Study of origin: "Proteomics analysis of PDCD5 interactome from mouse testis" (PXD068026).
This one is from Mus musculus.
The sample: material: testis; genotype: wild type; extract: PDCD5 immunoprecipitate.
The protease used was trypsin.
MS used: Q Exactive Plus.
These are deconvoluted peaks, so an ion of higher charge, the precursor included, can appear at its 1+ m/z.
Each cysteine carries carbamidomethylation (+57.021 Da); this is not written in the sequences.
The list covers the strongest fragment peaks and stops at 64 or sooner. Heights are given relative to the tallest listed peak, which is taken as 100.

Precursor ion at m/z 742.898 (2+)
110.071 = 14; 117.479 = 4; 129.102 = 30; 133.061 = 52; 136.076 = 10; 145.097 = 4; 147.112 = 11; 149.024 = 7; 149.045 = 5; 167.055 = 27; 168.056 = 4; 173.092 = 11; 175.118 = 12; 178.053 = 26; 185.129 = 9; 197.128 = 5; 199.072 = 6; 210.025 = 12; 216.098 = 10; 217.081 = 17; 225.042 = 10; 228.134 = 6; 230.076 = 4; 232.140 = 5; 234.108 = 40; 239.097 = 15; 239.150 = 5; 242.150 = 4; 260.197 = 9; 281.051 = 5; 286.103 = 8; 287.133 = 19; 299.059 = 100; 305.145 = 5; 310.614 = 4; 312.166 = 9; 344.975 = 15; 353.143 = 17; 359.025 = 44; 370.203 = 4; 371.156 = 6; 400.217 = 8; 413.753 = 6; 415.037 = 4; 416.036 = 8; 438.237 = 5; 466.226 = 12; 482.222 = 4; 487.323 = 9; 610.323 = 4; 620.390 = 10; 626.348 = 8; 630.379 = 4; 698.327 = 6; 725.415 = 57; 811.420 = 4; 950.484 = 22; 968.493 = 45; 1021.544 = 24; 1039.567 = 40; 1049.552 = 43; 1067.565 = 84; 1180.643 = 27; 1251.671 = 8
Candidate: KQLLHSCTVIATN (confidence 99%)
Backbone bonds with an ion: 6 of 12
Protein: T-complex protein 1 subunit zeta (Cct6a, P80317)
Protein positions: 502-514
Precursor neutral mass: 1483.781 Da
Matched peaks:
110.071 = 14 <immonium H>; 117.479 = 4 <unknown>; 129.102 = 30 <unknown>; 133.061 = 52 <y1>; 136.076 = 10 <unknown>; 145.097 = 4 <unknown>; 147.112 = 11 <unknown>; 149.024 = 7 <unknown>; 149.045 = 5 <unknown>; 167.055 = 27 <unknown>; 168.056 = 4 <unknown>; 173.092 = 11 <unknown>; 175.118 = 12 <unknown>; 178.053 = 26 <unknown>; 185.129 = 9 <unknown>; 197.128 = 5 <unknown>; 199.072 = 6 <unknown>; 210.025 = 12 <unknown>; 216.098 = 10 <y2-H2O>; 217.081 = 17 <y2-NH3>; 225.042 = 10 <unknown>; 228.134 = 6 <unknown>; 230.076 = 4 <unknown>; 232.140 = 5 <unknown>; 234.108 = 40 <y2>; 239.097 = 15 <unknown>; 239.150 = 5 <b2-H2O>; 242.150 = 4 <unknown>; 260.197 = 9 <unknown>; 281.051 = 5 <unknown>; 286.103 = 8 <unknown>; 287.133 = 19 <y3-H2O>; 299.059 = 100 <unknown>; 305.145 = 5 <y3>; 310.614 = 4 <unknown>; 312.166 = 9 <unknown>; 344.975 = 15 <unknown>; 353.143 = 17 <unknown>; 359.025 = 44 <unknown>; 370.203 = 4 <unknown>; 371.156 = 6 <unknown>; 400.217 = 8 <y4-H2O>; 413.753 = 6 <unknown>; 415.037 = 4 <unknown>; 416.036 = 8 <unknown>; 438.237 = 5 <unknown>; 466.226 = 12 <unknown>; 482.222 = 4 <unknown>; 487.323 = 9 <unknown>; 610.323 = 4 <unknown>; 620.390 = 10 <b5>; 626.348 = 8 <b11²⁺>; 630.379 = 4 <unknown>; 698.327 = 6 <unknown>; 725.415 = 57 <unknown>; 811.420 = 4 <unknown>; 950.484 = 22 <b8-H2O>; 968.493 = 45 <b8>; 1021.544 = 24 <unknown>; 1039.567 = 40 <a9>; 1049.552 = 43 <b9-H2O>; 1067.565 = 84 <b9>; 1180.643 = 27 <b10>; 1251.671 = 8 <b11>